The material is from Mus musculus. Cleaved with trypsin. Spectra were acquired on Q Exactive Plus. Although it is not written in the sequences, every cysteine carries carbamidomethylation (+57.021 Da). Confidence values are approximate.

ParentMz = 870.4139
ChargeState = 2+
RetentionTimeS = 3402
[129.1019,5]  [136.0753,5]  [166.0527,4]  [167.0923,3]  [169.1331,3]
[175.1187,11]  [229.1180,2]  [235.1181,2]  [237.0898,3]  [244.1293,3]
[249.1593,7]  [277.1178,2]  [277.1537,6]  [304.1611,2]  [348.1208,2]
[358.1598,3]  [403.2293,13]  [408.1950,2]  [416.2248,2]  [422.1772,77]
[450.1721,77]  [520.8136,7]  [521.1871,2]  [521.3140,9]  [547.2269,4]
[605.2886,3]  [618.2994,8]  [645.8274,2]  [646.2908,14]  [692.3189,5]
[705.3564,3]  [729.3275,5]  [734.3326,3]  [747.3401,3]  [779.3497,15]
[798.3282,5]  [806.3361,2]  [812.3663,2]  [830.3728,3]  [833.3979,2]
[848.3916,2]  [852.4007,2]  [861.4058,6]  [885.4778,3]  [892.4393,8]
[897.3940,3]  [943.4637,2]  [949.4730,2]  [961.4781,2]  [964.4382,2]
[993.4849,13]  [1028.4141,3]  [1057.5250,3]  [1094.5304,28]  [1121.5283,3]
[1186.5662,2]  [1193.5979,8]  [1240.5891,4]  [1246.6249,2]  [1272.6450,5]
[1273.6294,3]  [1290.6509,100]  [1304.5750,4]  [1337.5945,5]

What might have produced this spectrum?
* (-17.03)-QGSGHPVTTISSSDVER (confidence 0.99)

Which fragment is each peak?
y1 (175.1187), internal VE (229.1180), internal HP (235.1181), y2 (304.1611), y3 (403.2293), a5 (422.1772), b5 (450.1721), b6 (547.2269), y5 (605.2886), a7 (618.2994), y12++ (645.8274), b7 (646.2908), y6 (692.3189), y13-H2O++ (705.3564), b8-H2O (729.3275), b8 (747.3401), y7 (779.3497), b9-H2O (830.3728), b9 (848.3916), precursor-H2O++ (861.4058), y8 (892.4393), b10-H2O (943.4637), b10 (961.4781), y9 (993.4849), y10 (1094.5304), y11 (1193.5979), y12-H2O (1272.6450), y12-NH3 (1273.6294), y12 (1290.6509), b14 (1337.5945)